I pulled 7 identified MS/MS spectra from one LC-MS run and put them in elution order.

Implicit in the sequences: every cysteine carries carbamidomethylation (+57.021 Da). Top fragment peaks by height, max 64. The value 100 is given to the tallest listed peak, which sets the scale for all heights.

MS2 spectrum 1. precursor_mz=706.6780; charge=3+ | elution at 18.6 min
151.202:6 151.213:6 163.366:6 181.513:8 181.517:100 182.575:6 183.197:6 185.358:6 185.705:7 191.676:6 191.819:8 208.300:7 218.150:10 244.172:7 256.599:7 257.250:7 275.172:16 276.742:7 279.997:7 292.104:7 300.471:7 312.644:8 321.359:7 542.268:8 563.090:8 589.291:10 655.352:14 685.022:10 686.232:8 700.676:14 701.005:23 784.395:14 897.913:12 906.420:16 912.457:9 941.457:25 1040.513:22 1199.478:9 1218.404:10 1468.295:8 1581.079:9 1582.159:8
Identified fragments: y2+ = 218.15, y9+ = 941.46, b6+ = 542.27, b7+ = 655.35, b8+ = 784.40, b9+ = 912.46, b10+ = 1040.51, b11++ = 589.29, b17-H2O++ = 906.42, parent-H2O+++ = 700.68, parent-NH3+++ = 701.01
Potential peptides: {"GRDAAALEQQHSTFDTTAAK": 0.90}
Theoretical neutral mass: 2117.0138 Da; Precursor error: -0.7 ppm; Share of listed intensity explained: 33%

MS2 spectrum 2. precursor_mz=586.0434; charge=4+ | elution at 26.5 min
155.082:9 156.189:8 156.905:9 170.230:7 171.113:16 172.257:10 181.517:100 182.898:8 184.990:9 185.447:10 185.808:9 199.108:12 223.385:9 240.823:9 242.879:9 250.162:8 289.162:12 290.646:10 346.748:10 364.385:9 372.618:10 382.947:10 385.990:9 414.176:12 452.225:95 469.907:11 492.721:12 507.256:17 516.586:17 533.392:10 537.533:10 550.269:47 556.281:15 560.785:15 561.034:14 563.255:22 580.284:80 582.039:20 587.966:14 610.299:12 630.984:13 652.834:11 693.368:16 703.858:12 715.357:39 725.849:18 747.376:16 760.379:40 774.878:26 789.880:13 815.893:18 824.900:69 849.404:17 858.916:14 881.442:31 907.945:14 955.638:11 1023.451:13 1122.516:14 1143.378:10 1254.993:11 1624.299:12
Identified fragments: y2+ = 289.16, y3+ = 452.23, y4+ = 580.28, y4++ = 290.65, y5+ = 693.37, y13++ = 789.88, y15++ = 907.95, y20+++ = 747.38, y20++++ = 560.79, b2+ = 199.11, b15++ = 760.38, b15+++ = 507.26, b16++ = 824.90, b16+++ = 550.27, b17++ = 881.44, b17+++ = 587.97, y4-NH3+ = 563.26, y14-H2O++ = 849.40, b16-H2O++ = 815.89, a2+ = 171.11, int PG = 155.08, y20++++ isotope = 561.03
Potential peptides: {"TPGTAVVHDREIEGGELQYNR": 0.90}
Theoretical neutral mass: 2340.1458 Da; Precursor error: -0.6 ppm; Share of listed intensity explained: 51%

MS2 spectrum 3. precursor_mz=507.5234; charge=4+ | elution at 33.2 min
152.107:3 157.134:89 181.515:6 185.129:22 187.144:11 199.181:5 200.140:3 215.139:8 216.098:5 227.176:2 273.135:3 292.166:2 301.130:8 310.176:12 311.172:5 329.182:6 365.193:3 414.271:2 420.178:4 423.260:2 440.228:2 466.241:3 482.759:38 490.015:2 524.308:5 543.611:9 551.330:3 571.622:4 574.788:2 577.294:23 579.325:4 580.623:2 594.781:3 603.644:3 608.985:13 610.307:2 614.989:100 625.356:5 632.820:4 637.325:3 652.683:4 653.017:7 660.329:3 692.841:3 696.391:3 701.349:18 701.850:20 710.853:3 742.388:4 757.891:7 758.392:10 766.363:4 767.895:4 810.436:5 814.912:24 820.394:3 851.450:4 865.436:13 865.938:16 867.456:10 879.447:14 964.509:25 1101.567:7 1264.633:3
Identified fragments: y2+ = 310.18, y3+ = 423.26, y4+ = 524.31, y5+ = 625.36, y6+ = 696.39, y7+ = 810.44, y8+ = 867.46, y9+ = 964.51, y9++ = 482.76, y10+ = 1101.57, y11+ = 1264.63, y11++ = 632.82, y12++ = 701.35, y13++ = 757.89, y14++ = 814.91, y14+++ = 543.61, y15++ = 865.44, y15+++ = 577.29, y16+++ = 614.99, y17+++ = 652.68, b2+ = 185.13, y2-H2O+ = 292.17, y12-NH3++ = 692.84, a2+ = 157.13, int LT-CO = 187.14, int IL-CO = 199.18, int LT = 215.14, int TN = 216.10, int IL = 227.18, int HY-CO = 273.14, int HY = 301.13, int LTN-H2O = 311.17, int LTN = 329.18, int NIH = 365.19, int TNIH = 466.24, y17+++ isotope = 653.02, y12++ isotope = 701.85, y13++ isotope = 758.39, y15++ isotope = 865.94
Potential peptides: {"AILTNIHYHPGNATTLYK": 0.99}
Theoretical neutral mass: 2026.0636 Da; Precursor error: +0.4 ppm; Share of listed intensity explained: 84%

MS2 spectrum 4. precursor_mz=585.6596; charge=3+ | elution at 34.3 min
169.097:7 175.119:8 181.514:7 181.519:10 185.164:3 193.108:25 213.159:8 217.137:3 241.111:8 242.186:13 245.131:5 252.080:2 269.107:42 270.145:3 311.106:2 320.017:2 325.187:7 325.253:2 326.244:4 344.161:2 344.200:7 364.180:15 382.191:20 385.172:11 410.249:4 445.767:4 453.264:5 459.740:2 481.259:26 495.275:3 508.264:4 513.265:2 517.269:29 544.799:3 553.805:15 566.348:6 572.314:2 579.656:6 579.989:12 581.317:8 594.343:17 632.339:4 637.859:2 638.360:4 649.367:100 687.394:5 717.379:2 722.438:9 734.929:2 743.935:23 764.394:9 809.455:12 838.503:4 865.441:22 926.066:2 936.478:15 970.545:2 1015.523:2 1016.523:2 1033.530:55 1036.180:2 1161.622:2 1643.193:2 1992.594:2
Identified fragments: y1+ = 175.12, y5+ = 649.37, y5++ = 325.19, y6+ = 764.39, y7+ = 865.44, y8+ = 936.48, y9+ = 1033.53, y9++ = 517.27, y10+ = 1161.62, y10++ = 581.32, y11++ = 637.86, y12++ = 687.39, y13++ = 743.94, y14++ = 809.46, b2+ = 269.11, b3+ = 382.19, b4+ = 481.26, b5+ = 594.34, b6+ = 722.44, b7++ = 410.25, b8++ = 445.77, b10++ = 553.81, y5-NH3+ = 632.34, y8-H2O++ = 459.74, y9-H2O+ = 1015.52, y9-H2O++ = 508.26, y10-H2O++ = 572.31, y13-H2O++ = 734.93, b3-H2O+ = 364.18, b10-H2O++ = 544.80, a2+ = 241.11, a4+ = 453.26, a5+ = 566.35, parent-H2O+++ = 579.66, parent-NH3+++ = 579.99, int PA = 169.10, int LV-CO = 185.16, int LV = 213.16, int ML-CO = 217.14, int LK = 242.19, int ML = 245.13, int PAT = 270.15, int LVL = 326.24, int MLV = 344.20, int PATD = 385.17, y9-H2O+ isotope = 1016.52
Potential peptides: {"HMLVLKPATDPTYLR": 0.99}
Theoretical neutral mass: 1753.9549 Da; Precursor error: +1.2 ppm; Share of listed intensity explained: 89%

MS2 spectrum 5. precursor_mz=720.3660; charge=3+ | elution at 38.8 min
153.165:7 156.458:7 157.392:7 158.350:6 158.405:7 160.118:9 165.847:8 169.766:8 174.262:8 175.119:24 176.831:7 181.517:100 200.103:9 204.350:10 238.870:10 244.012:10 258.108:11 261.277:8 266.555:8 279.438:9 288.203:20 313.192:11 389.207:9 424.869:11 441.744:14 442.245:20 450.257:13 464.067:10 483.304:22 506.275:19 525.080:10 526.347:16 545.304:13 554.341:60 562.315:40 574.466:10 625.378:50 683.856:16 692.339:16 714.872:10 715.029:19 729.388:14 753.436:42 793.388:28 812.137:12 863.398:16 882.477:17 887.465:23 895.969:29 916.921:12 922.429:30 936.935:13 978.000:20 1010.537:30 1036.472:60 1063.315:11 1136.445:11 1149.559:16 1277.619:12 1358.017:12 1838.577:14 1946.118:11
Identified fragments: y1+ = 175.12, y2+ = 288.20, y4+ = 545.30, y5+ = 692.34, y6+ = 793.39, y7+ = 922.43, y8+ = 1036.47, y9+ = 1149.56, y10+ = 1277.62, b5+ = 483.30, b6+ = 554.34, b7+ = 625.38, b7++ = 313.19, b8+ = 753.44, b9+ = 882.48, b9++ = 441.74, b10+ = 1010.54, b11++ = 562.32, b13++ = 683.86, y6-CH4SO+ = 729.39, a6+ = 526.35, int AQ = 200.10, int QE = 258.11
Potential peptides: {"RAALAAAQEQLNETM[Oxidation]EQLR": 0.99}
Theoretical neutral mass: 2158.0801 Da; Precursor error: -1.8 ppm; Share of listed intensity explained: 51%

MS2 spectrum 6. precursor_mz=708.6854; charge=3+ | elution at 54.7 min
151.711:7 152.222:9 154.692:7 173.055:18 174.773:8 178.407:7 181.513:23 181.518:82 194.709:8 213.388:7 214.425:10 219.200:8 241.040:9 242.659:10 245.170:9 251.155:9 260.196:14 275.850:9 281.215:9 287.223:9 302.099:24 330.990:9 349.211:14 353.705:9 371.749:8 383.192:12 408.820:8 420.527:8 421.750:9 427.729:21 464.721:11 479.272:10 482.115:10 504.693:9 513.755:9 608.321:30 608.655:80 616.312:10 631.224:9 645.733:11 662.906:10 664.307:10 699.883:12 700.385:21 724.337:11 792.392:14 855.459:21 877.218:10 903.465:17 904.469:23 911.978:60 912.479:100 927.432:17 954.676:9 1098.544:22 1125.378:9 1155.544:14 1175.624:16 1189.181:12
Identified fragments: y2+ = 260.20, y7+ = 855.46, y9+ = 1098.54, y15++ = 911.98, y15+++ = 608.32, b2+ = 173.06, b3+ = 302.10, b8+ = 927.43, b9++ = 513.76, b10+ = 1155.54, y15-NH3++ = 903.47, int PPRQ = 479.27, y15++ isotope = 912.48
Potential peptides: {"DGEPPRQFVENGEFYVLK": 0.90}
Theoretical neutral mass: 2123.0324 Da; Precursor error: +0.9 ppm; Share of listed intensity explained: 36%

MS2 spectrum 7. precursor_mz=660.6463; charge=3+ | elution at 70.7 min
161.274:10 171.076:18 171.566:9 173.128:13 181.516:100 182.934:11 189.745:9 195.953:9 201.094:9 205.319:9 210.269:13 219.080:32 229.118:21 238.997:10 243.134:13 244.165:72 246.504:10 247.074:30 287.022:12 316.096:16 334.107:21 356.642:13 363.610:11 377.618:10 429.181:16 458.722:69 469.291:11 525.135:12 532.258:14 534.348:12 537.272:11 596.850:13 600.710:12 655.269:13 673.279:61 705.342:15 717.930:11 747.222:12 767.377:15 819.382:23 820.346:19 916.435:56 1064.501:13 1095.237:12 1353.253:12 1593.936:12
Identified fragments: y2+ = 244.17, y7+ = 705.34, y8+ = 819.38, y9+ = 916.44, y9++ = 458.72, y10++ = 532.26, y14++ = 767.38, b2+ = 247.07, b3+ = 334.11, b9+ = 1064.50, b3-H2O+ = 316.10, b4-H2O+ = 429.18, a2+ = 219.08, int EV = 229.12, int IE = 243.13
Potential peptides: {"DMSLIEVEFPNGSTTDPK": 0.90}
Theoretical neutral mass: 1978.9194 Da; Precursor error: -1.2 ppm; Share of listed intensity explained: 46%

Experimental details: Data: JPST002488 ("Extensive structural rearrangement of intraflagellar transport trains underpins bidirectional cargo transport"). Sample species: Chlamydomonas reinhardtii. The study determines the structure of retrograde intraflagellar transport trains in Chlamydomonas cilia using cryo-electron tomography and in situ cross-linking mass spectrometry. Cilia from a temperature-sensitive dynein-2 mutant, shifted to the restrictive temperature to enrich retrograde trains, were cross-linked with DSSO during deciliation. Size-exclusion fractions of the digest were analysed by LC-MS in two independent preparations. The sample was digested using trypsin. MS/MS acquired on Orbitrap Eclipse.